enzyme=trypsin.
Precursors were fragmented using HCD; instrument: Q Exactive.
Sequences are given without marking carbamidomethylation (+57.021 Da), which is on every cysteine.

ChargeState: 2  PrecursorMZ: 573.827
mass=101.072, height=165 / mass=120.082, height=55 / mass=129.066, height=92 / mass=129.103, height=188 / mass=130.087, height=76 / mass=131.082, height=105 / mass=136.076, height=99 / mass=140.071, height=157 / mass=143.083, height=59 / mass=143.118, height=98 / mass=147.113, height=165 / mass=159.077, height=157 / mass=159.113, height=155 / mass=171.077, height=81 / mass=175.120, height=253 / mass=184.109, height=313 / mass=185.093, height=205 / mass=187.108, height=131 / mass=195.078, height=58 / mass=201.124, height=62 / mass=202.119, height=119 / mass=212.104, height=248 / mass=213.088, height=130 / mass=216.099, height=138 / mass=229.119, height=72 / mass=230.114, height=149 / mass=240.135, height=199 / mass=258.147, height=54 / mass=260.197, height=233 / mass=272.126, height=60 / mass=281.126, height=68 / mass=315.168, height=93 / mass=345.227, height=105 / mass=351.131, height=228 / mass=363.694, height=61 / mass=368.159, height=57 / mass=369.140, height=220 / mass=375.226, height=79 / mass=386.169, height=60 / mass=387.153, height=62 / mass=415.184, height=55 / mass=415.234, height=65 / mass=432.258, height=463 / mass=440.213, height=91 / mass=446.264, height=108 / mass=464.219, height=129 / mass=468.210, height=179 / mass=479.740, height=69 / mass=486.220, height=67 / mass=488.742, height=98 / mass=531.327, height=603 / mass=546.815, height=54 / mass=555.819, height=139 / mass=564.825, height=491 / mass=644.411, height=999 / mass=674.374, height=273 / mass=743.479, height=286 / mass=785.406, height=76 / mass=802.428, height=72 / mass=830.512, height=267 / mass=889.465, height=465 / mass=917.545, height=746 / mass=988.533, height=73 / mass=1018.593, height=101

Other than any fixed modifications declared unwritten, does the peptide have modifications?
No reportable modification.

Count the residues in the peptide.
Length: 11 residues.

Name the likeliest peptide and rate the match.
QTSSVLVSGLR
Estimated probability: 0.99

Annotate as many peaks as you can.
y1+ 175.120
y3+ 345.227
y4+ 432.258
y5+ 531.327
y6+ 644.411
y7+ 743.479
y8+ 830.512
y9+ 917.545
y10+ 1018.593
b2+ 230.114
b8+ 802.428
y4-NH3+ 415.234
b2-H2O+ 212.104
b2-NH3+ 213.088
b4-H2O+ 386.169
b4-NH3+ 387.153
b5-NH3+ 486.220
b8-NH3+ 785.406
a1+ 101.072
a2+ 202.119
precursor-H2O++ 564.825
internal SV-CO 159.113
internal SV 187.108
internal SGL-H2O 240.135
internal SGL 258.147

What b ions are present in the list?
b2 and b8.

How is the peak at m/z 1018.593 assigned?
It is y10+ at m/z 1018.593: the last 10 residues (TSSVLVSGLR), charge 1+.

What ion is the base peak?
Peak at m/z 644.411, assigned y6+: the last 6 residues (LVSGLR), charge 1+.